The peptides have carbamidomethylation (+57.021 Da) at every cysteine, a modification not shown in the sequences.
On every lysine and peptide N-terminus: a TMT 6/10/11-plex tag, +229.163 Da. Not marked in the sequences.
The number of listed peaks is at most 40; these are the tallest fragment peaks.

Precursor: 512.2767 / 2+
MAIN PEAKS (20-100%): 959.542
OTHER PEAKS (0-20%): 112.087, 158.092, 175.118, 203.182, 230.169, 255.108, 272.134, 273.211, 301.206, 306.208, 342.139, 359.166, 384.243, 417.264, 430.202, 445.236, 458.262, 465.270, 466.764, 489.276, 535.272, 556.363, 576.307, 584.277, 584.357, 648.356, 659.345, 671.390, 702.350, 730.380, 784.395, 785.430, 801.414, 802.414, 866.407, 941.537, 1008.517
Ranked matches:
- AM[Oxidation]SLSNR (confidence 90%)
Modifications: oxidation on M2; Mass error: +0.7 ppm; Explained intensity: 24%; Cleavages seen: 5 of 6; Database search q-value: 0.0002; Measured neutral mass: 1022.539 Da; Order not fixed by the main ion series: S5-N6
Ions assigned: 112.087 -> imm R-NH3 | 158.092 -> y1-NH3 | 175.118 -> y1 | 230.169 -> intact tag | 272.134 -> y2-NH3 | 273.211 -> a1 | 301.206 -> b1 | 359.166 -> y3-NH3 | 384.243 -> b2-CH4SO | 489.276 -> y4 | 535.272 -> b3 | 576.307 -> y5 | 584.357 -> b4-CH4SO | 648.356 -> b4 | 659.345 -> y6-CH4SO | 671.390 -> b5-CH4SO | 785.430 -> b6-CH4SO

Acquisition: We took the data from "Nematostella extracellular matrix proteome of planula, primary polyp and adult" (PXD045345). The sample was sourced from Nematostella vectensis. The sample was digested using trypsin. Tandem mass spectra were obtained on Q Exactive.